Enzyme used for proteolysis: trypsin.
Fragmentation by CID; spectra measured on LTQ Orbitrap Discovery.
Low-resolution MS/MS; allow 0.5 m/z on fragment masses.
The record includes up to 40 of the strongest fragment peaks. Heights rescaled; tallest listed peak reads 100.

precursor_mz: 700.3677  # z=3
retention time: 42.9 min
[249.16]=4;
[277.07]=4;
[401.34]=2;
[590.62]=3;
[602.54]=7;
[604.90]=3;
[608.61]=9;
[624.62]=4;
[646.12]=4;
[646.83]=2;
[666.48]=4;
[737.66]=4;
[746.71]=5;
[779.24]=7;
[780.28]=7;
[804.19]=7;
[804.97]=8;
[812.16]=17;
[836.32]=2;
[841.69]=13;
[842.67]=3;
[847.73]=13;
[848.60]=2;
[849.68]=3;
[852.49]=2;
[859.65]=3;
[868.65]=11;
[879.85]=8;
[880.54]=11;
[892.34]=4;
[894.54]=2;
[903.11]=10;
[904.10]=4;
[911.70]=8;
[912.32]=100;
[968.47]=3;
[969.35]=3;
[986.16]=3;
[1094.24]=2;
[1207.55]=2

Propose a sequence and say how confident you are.
1. YLSLMEDKNLLLM[+15.9949]DKEK (near certain)

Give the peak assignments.
249.16,a2
277.07,b2
608.61,y15 3+ or b5
624.62,y10 2+
666.48,y5
746.71,y12 2+
779.24,y6
812.16,y13 2+
852.49,b7
868.65,y14 2+
892.34,y7
903.11,y15-H2O 2+
911.70,y15 2+
1207.55,b10

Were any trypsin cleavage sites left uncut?
Yes, 2: after K8 and K15.

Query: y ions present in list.
y5, y6, y7, y10, y12, y13, y14 and y15.

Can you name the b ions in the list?
b2, b7 and b10.

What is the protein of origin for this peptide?
Ryanodine receptor 2 (Ryr2, E9Q401), residues 305 to 321.